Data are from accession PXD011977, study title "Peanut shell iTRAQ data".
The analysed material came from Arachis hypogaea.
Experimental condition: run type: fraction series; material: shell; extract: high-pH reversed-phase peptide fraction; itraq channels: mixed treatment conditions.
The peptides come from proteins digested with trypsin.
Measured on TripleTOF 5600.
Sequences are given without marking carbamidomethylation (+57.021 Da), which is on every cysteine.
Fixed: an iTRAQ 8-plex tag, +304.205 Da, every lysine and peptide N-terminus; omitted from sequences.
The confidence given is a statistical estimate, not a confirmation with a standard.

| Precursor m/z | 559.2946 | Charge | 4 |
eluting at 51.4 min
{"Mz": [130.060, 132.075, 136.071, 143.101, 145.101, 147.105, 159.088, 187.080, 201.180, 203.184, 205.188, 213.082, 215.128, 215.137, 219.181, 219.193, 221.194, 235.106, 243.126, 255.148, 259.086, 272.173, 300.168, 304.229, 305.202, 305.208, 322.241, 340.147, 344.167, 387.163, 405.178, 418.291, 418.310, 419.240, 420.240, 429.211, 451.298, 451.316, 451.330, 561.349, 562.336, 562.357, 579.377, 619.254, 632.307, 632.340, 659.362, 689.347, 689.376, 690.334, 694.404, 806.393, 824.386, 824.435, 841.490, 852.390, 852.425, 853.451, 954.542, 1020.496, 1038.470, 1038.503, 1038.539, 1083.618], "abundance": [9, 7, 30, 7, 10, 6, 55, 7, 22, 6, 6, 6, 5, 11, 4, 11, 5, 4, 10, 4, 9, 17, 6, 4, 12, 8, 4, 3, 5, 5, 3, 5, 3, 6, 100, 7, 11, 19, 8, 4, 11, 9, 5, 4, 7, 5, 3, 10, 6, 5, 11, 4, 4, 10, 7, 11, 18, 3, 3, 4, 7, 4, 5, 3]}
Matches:
1) DPDGYWIEIFDQK (99%)
Elemental formula: C90[13C]14H152N22[15N]2O30; Calculated mass: 2233.1517 Da; Mass error: -1.1 ppm; Intensity explained: 33%; Bonds covered: 10 of 12; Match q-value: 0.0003; Observed mass: 2233.149 Da; Stretches of unproven order: P2-D3, I9-F10
Peak labels:
ion	m/z
y1 +K	451.316
y2 +Q	579.377
y3 +D	694.404
y5 +IF	954.542
y6 +E	1083.618
b1 +D	420.240
b3 +PD	632.307
b4 +G	689.347
b5 +Y	852.390
b6 +W	1038.470
y2-NH3	562.357
y4-NH3	824.435
int(WIE)	429.211
int(PDGYW)	619.254